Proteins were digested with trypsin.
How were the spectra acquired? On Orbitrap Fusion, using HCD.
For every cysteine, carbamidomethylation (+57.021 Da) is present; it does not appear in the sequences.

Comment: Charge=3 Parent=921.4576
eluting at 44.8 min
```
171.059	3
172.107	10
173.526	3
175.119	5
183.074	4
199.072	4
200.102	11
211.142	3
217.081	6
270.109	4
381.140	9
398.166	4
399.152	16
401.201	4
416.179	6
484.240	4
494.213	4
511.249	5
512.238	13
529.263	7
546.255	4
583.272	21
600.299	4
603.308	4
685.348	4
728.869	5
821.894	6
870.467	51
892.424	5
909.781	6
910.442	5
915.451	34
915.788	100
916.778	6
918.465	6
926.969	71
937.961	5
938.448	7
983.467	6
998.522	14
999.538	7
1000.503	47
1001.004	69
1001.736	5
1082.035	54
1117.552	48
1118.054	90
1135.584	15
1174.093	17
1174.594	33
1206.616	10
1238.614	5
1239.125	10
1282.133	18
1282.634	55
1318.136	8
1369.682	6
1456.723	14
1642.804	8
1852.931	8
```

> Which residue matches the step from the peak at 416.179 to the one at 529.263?
The gap comes to 113.084. The residue that fits is leucine or isoleucine (L/I), residue mass 113.084.

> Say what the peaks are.
915.79,parent-NH3(3+)
1118.05,y19(2+)+i
926.97,y16(2+)
1001.00,y17(2+)+i
1082.04,y18(2+)
870.47,y8
1117.55,y19(2+)
1000.50,y17(2+)
915.45,parent-H2O(3+)
1174.59,y20(2+)+i
583.27,b6-NH3
1282.13,y22(2+)
1174.09,y20(2+)
399.15,b4-NH3
1135.58,y10
1456.72,y13
998.52,y9
512.24,b5-NH3
200.10,b2
1239.13,y21(2+)+i
1206.62,y11
172.11,a2
1852.93,y16
1642.80,y14
938.45,b16-NH3(2+)
529.26,b5
918.47,y16-NH3(2+)
1369.68,y12
821.89,y14(2+)
217.08,int(SE)
416.18,b4
728.87,y13(2+)
910.44,b8
175.12,y1
1238.61,y21(2+)
511.25,b5-H2O
892.42,b8-H2O
600.30,b6
398.17,b4-H2O
270.11,b3-NH3
603.31,y5
199.07,int(SE-H2O)
685.35,y12(2+)
401.20,int(ASEL)
183.07,b2-NH3
211.14,int(PL)

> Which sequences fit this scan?
QASELAYFPLWSYAHQPAVELADR
Estimated confidence: secure, 99%